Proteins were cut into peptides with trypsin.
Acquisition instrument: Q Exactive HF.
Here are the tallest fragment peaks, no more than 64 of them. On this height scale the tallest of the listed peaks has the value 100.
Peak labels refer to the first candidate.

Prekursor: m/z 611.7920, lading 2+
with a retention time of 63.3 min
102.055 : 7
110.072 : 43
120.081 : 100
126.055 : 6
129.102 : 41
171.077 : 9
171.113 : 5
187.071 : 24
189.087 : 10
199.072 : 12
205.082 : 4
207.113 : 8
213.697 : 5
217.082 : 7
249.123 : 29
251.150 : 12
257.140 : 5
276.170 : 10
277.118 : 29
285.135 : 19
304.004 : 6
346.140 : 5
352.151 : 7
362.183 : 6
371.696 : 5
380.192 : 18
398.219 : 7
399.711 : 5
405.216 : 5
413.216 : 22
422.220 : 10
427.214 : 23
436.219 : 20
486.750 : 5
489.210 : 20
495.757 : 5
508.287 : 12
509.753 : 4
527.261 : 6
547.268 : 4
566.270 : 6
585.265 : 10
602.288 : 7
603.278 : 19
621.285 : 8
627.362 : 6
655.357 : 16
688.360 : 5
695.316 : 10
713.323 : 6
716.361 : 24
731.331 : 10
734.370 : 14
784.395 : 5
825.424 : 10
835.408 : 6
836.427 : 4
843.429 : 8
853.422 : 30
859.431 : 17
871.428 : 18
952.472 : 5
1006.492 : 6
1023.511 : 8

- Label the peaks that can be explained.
  m/z 205.08: y2 +EG
m/z 352.15: y3 +F
m/z 489.21: y4 +H
m/z 602.29: y5 +I
m/z 731.33: y6 +E
m/z 859.43: y7 +K
m/z 1006.49: y8 +F
m/z 547.27: y9++ +S
m/z 217.08: b2 +ES
m/z 621.29: b5 +FKE
m/z 734.37: b6 +I
m/z 871.43: b7 +H
m/z 436.22: b7++
m/z 509.75: b8++ +F
m/z 187.07: y2-H2O
m/z 713.32: y6-H2O
m/z 199.07: b2-H2O
m/z 346.14: b3-H2O
m/z 716.36: b6-H2O
m/z 853.42: b7-H2O
m/z 427.21: b7-H2O++
m/z 102.06: a1
m/z 189.09: a2
m/z 843.43: a7
m/z 603.28: p-NH3++
m/z 249.12: int(FE-CO)
m/z 251.15: int(IH)
m/z 257.14: int(HF-CO)
m/z 276.17: int(FK)
m/z 277.12: int(FE)
m/z 285.14: int(HF)
m/z 362.18: int(EIH-H2O)
m/z 380.19: int(EIH)
m/z 398.22: int(IHF)
m/z 405.22: int(FKE)
m/z 508.29: int(KEIH)
m/z 527.26: int(EIHF)
m/z 110.07: H immonium
m/z 120.08: F immonium

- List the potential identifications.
  ESFKEIHFEG
Conf.: 99%

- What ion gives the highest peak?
  The signal at m/z 120.081 is annotated F immonium: the immonium ion of phenylalanine.